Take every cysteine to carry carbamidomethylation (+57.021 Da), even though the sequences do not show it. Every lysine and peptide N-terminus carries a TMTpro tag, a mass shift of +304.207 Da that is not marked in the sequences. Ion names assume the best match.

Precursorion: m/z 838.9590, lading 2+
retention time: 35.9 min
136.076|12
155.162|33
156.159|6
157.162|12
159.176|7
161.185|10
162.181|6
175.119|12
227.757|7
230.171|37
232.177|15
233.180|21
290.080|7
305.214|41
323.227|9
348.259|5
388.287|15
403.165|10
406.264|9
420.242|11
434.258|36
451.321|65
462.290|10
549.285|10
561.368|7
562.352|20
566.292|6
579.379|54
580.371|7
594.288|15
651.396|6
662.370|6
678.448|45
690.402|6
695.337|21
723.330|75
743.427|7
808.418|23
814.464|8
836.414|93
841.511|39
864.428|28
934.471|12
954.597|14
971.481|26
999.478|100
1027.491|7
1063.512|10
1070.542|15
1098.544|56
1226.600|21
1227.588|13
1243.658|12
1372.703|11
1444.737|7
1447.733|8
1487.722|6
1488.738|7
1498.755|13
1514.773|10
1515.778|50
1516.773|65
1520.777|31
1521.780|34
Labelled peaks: y1 +K 451.321 | y2 +Q 579.379 | y3 +V 678.448 | y4 +Y 841.511 | y5 +L 954.597 | y7 +CE 1243.658 | b1 +E 434.258 | b2 +C 594.288 | b3 +E 723.330 | b4 +L 836.414 | b5 +Y 999.478 | b6 +V 1098.544 | b7 +Q 1226.600 | y2-H2O 561.368 | y2-NH3 562.352 | a1 406.264 | a2 566.292 | a3 695.337 | a4 808.418 | a5 971.481 | int. CE 290.080 | int. CEL 403.165 | immonium Y 136.076 | whole tag 305.214
Sequence: ECELYVQK
Reliability: 0.99
Alternative assignments: none found
Chemical formula: C62[13C]14H123N13[15N]4O22S
Theoretical neutral mass: 1675.9100 Da
Mass error: -3.9 ppm
Explained intensity: 58%
Observed mass: 1675.903 Da
Stretches of unproven order: none

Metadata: The sample under study is from Homo sapiens. The enzyme used for digestion was trypsin. For these spectra the fragmentation method was HCD.